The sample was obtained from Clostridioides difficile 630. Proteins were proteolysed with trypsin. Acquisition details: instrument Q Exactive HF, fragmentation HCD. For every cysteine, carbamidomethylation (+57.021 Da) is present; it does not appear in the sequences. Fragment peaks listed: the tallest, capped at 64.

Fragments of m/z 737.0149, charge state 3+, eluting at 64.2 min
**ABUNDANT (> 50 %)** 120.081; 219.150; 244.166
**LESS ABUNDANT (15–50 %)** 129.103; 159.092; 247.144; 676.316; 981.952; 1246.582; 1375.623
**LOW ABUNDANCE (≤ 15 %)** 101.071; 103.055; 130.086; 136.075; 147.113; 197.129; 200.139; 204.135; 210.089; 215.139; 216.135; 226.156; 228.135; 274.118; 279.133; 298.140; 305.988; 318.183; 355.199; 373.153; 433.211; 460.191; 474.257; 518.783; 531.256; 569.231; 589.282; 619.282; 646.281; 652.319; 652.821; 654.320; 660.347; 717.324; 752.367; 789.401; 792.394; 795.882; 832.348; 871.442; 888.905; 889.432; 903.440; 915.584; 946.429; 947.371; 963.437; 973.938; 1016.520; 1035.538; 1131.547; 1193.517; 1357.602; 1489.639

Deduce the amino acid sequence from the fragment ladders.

A precursor at m/z 737.0149 with charge 3+ means a neutral mass of 2208.023 Da.

y-ion series, C-terminus onward, starting at 19.018 (water plus a proton):
y1 147.113: +128.095 = K
y2 244.166: +97.053 = P
y4 474.257: +230.091 = a gap that could be E + T, or M + V
y5 589.282: +115.025 = D
y6 676.316: +87.034 = S
y7 789.401: +113.085 = L/I
y8 903.440: +114.039 = N
y9 1016.520: +113.080 = L/I
y10 1131.547: +115.027 = D
y11 1246.582: +115.035 = a gap consistent with D
y12 1375.623: +129.041 = E
Going from the last y ion to the whole peptide (MH+): 833.41 = residues not identified by this step

Here is the b series, read from the N-terminus and starting from a proton (1.007):
b2 247.144: +246.137 = a gap that could be F + V
b3 318.183: +71.039 = A
b4 433.211: +115.028 = D
b5 619.282: +186.071 = W
b 1193.517: +574.235 = residues not identified by this step

Across the two ladders, b 619.282 to the complement of y 1375.623: 215.13 = a gap that could be K + S

The steps fix <gap 246.137>ADW<gap 215.13>E<gap 115.035>DLNLSD<gap 230.091>PK, where a mass stands for residues that they leave open. Read L as L or I.

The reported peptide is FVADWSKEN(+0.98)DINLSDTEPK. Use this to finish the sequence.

The gap of 246.137 is FV, calculated 246.137.
The gap of 215.13 is SK, calculated 215.127.
The gap of 115.035 is N(+0.98), calculated 115.027.
The gap of 230.091 is TE, calculated 230.090.
The peptide's calculated mass is 2208.022 Da.

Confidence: confident, 99%
Peak annotations: 147.11 y1, 244.17 y2, 474.26 y4, 589.28 y5, 676.32 y6, 789.40 y7, 903.44 y8, 1016.52 y9, 1131.55 y10, 1246.58 y11, 1375.62 y12, 752.37 y13++, 795.88 y14++, 888.91 y15++, 946.43 y16++, 981.95 y17++, 247.14 b2, 318.18 b3, 433.21 b4, 619.28 b5, 1193.52 b10, 129.10 y1-H2O, 130.09 y1-NH3, 226.16 y2-H2O, 355.20 y3-H2O, 1357.60 y12-H2O, 219.15 a2, 200.14 IN-CO internal, 216.14 SK internal, 228.14 IN internal, 274.12 WS internal, 373.15 ADW internal, 531.26 WSKE internal, 120.08 imm. F, 159.09 imm. W